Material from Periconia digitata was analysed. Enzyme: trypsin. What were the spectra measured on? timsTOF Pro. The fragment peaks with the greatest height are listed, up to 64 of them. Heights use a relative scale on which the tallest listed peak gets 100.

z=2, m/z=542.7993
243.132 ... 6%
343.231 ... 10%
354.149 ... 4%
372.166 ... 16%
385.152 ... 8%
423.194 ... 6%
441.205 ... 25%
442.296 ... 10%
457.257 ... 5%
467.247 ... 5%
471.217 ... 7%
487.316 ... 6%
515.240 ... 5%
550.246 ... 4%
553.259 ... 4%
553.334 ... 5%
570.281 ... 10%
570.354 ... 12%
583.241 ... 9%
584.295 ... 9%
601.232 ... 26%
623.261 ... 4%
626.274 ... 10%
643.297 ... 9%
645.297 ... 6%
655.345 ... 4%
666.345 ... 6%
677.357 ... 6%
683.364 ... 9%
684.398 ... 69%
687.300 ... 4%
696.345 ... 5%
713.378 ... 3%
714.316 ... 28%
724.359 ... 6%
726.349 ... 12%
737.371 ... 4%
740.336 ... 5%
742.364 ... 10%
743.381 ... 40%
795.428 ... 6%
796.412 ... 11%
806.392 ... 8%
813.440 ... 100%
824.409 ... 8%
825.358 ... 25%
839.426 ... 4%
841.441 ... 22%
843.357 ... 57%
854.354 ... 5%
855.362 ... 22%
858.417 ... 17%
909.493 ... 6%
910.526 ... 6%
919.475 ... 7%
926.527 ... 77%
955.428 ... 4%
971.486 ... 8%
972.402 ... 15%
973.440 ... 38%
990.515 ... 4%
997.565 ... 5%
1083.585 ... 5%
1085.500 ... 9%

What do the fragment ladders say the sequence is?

The precursor's neutral mass is 1083.584 Da, given m/z 542.7993 and charge 2+.

y ladder from the C-terminus, baseline water + proton = 19.018:
y ion 343.231: +324.213 = residues left unassigned
y ion 442.296: +99.065 = V
y ion 570.354: +128.058 = Q
y ion 684.398: +114.044 = N
y ion 813.440: +129.042 = E
y ion 926.527: +113.087 = L/I
y ion 997.565: +71.038 = A
Whole peptide (MH+) minus the last y ion: 87.03 = S

The b ions, taken from the N-terminus, build up from a proton (1.007):
b ion 515.240: +514.233 = residues left unassigned
b ion 643.297: +128.057 = Q
b ion 742.364: +99.067 = V
b ion 841.441: +99.077 = V
Whole peptide (MH+, less water) minus the last b ion: 225.14 = possibly K + P

What the steps support is SALENQVV<gap 225.14>; they leave the rest open. Leu and Ile weigh the same, so both are written L.

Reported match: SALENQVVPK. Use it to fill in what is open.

Gap 225.14 -> PK (225.148)
Total: 1083.592 Da calculated, 1083.584 Da from the precursor.

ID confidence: confident
Fragment assignments: 343.23 [y3 +VPK], 442.30 [y4 +V], 570.35 [y5 +Q], 684.40 [y6 +N], 813.44 [y7 +E], 926.53 [y8 +L], 997.57 [y9 +A], 515.24 [b5], 643.30 [b6 +Q], 742.36 [b7 +V], 841.44 [b8 +V], 553.33 [y5-NH3], 795.43 [y7-H2O], 796.41 [y7-NH3], 909.49 [y8-NH3], 626.27 [b6-NH3], 724.36 [b7-H2O], 824.41 [b8-NH3], 243.13 [internal LE], 471.22 [internal ENQV]